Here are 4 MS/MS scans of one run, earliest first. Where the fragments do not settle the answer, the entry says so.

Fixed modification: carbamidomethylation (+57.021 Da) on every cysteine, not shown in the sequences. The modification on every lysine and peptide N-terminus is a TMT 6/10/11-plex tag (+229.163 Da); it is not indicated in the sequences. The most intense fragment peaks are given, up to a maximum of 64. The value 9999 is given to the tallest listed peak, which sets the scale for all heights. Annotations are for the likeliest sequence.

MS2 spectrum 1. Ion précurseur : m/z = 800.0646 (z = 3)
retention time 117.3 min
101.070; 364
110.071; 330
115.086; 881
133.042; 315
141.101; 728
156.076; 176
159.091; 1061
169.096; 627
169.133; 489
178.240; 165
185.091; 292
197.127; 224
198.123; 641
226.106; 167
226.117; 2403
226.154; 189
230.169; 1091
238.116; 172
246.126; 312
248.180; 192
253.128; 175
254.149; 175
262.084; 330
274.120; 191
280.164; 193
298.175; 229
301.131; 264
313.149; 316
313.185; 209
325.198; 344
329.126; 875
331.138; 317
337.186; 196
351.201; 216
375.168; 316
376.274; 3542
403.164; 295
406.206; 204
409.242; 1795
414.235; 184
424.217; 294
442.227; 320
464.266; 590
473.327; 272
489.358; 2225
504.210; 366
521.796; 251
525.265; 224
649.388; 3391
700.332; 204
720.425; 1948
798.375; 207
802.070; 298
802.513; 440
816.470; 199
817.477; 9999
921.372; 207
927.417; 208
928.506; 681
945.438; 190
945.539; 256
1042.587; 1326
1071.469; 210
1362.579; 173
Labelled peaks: none
Peptide matches: not identified
Observed mass: 2397.172 Da

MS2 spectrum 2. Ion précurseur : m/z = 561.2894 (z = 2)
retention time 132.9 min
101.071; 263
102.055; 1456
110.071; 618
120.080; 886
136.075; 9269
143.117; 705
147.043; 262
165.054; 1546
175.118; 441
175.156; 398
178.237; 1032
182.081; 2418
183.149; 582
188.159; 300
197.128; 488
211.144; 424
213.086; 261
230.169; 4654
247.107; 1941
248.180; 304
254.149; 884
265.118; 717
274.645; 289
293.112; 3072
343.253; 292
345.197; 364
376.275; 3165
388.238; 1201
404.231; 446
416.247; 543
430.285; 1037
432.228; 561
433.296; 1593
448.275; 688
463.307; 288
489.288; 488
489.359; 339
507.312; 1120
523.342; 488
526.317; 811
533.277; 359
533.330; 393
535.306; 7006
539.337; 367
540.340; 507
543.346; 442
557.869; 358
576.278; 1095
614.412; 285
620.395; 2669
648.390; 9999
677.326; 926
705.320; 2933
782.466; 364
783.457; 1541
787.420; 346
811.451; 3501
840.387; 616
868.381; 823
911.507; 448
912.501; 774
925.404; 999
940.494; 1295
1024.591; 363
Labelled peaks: none
Peptide matches: no reliable match
Observed mass: 1120.564 Da

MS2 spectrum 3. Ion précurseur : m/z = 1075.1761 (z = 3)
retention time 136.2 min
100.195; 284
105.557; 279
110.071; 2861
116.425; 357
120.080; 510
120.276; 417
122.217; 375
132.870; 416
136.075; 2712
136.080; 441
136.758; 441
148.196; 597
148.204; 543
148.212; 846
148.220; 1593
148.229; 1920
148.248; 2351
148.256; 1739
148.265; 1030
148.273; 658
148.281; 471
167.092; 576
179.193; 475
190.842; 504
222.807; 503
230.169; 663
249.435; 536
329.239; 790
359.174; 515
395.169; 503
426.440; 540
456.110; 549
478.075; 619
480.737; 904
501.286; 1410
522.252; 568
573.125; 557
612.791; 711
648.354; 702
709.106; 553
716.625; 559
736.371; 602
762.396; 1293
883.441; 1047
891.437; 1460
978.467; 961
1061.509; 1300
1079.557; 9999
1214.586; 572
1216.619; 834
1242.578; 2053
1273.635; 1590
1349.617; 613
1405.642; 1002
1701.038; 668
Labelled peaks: none
Peptide matches: not identified
Observed mass: 3222.506 Da
Part of the spectrum fits: VGDFNESTYYMEGNLGHPVFQTQFGR (3+, m/z 1074.84): b3 501.286, b4 648.354, y6 736.371, b5 762.396, y7 883.441, b6 891.437, b7 978.467, y9 1079.557, y10 1216.619, b9 1242.578, y11 1273.635, b10 1405.642

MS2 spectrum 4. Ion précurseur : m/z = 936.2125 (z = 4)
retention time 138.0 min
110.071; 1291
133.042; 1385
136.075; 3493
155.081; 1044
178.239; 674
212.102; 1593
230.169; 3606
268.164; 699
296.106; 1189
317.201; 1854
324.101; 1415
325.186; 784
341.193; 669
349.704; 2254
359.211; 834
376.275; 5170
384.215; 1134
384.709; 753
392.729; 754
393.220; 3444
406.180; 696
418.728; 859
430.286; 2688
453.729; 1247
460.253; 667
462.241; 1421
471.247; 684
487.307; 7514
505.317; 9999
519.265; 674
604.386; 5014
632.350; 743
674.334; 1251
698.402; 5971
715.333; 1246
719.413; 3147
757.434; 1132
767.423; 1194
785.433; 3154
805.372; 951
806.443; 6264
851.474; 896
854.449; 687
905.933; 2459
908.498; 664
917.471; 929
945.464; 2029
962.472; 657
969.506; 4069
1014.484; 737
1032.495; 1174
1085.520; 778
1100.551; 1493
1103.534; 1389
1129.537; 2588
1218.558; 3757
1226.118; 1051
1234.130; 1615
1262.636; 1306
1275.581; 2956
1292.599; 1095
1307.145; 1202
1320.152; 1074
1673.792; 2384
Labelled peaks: none
Peptide matches: unassigned
Observed mass: 3740.821 Da

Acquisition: The biological material was derived from Felis catus. Conditions of this sample: material: kidney cortex. Protein digestion was performed with trypsin. Tandem mass spectra were obtained on Orbitrap Fusion Lumos.